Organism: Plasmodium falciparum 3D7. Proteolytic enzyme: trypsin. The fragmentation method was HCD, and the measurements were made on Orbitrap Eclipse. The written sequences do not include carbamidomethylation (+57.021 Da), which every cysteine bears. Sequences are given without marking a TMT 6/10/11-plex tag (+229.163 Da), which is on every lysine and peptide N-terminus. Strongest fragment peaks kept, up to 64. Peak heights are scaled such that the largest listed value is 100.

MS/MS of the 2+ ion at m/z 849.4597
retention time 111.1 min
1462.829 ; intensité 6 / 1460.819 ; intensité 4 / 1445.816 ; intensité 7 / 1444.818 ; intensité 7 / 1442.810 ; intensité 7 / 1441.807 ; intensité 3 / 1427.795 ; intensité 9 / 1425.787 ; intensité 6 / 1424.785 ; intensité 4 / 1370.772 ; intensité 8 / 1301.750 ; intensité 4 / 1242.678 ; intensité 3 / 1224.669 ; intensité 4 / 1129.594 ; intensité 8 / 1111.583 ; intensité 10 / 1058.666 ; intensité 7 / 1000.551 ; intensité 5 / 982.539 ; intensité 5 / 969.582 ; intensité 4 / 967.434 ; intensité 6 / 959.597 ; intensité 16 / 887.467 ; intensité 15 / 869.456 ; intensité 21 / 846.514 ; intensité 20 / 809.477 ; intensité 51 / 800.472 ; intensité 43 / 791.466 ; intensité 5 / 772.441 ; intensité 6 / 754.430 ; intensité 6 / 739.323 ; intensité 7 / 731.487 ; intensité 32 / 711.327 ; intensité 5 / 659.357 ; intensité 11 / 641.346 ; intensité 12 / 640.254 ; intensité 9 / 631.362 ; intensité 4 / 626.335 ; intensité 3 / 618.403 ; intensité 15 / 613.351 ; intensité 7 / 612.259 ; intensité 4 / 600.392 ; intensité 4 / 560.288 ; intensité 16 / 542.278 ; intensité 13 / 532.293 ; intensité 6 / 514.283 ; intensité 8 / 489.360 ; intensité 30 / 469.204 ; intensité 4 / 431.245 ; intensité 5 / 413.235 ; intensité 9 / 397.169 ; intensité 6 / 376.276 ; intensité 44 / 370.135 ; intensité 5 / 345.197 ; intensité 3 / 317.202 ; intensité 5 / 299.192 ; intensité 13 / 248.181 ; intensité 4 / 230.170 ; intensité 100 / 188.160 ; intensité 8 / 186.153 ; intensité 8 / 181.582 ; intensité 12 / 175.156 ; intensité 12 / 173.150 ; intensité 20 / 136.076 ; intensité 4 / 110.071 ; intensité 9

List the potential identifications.
S[+79.9663]NEVIDLELK, 0.99

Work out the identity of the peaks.
376.28: y1
489.36: y2
618.40: y3
731.49: y4
846.51: y5
959.60: y6
1058.67: y7
1301.75: y9
397.17: b1
640.25: b3
739.32: b4
967.43: b6
600.39: y3-H2O
413.24: b2-H3PO4
542.28: b3-H3PO4
641.35: b4-H3PO4
754.43: b5-H3PO4
869.46: b6-H3PO4
982.54: b7-H3PO4
1111.58: b8-H3PO4
1224.67: b9-H3PO4
612.26: a3
711.33: a4
800.47: precursor-H3PO4++
230.17: tag ion

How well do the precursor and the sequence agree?
Theory gives m/z 849.4600; the error is then -0.3 ppm.